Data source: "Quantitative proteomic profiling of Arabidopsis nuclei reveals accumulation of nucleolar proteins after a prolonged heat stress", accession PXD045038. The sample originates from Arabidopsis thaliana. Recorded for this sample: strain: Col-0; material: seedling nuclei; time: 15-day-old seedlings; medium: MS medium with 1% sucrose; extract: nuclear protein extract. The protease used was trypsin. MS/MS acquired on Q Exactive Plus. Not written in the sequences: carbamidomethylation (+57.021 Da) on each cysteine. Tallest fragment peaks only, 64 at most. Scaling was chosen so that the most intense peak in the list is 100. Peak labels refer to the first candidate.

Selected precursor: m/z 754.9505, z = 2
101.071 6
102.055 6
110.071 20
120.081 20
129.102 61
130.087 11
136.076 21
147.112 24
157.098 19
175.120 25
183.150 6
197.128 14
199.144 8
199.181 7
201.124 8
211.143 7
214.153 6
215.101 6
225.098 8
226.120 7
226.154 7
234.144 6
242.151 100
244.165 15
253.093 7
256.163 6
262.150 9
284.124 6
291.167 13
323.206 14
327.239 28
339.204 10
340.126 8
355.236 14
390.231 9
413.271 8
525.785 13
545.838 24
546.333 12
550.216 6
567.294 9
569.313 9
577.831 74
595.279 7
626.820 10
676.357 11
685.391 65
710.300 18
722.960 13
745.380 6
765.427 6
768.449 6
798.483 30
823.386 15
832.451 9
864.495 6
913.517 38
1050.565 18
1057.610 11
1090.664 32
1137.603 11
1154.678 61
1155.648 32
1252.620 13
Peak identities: {"242.151": "b3+", "577.831": "y11++", "1154.678": "y11+", "129.102": "y1-H2O+", "1090.664": "y11-CH4SO+", "327.239": "a4+", "545.838": "y11-CH4SO++", "147.112": "y1+", "323.206": "PPK internal", "355.236": "b4+", "291.167": "y3+", "1057.610": "y10+", "130.087": "y1-NH3+", "569.313": "y11-NH3++", "567.294": "PPKPM(+15.99) internal", "390.231": "y4+", "832.451": "y8+", "101.071": "a2+", "214.153": "a3+", "234.144": "y2+"}
Suggested sequence: AGLIPPKPM(+15.99)VVVGSK, 99%
Elemental formula: C69H121N17O18S; Precursor error: +4.5 ppm; Matched intensity: 46%; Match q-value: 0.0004; Measured neutral mass: 1507.886 Da; Residues whose order the peaks leave open: A1-L3, P6-K7, P8-V11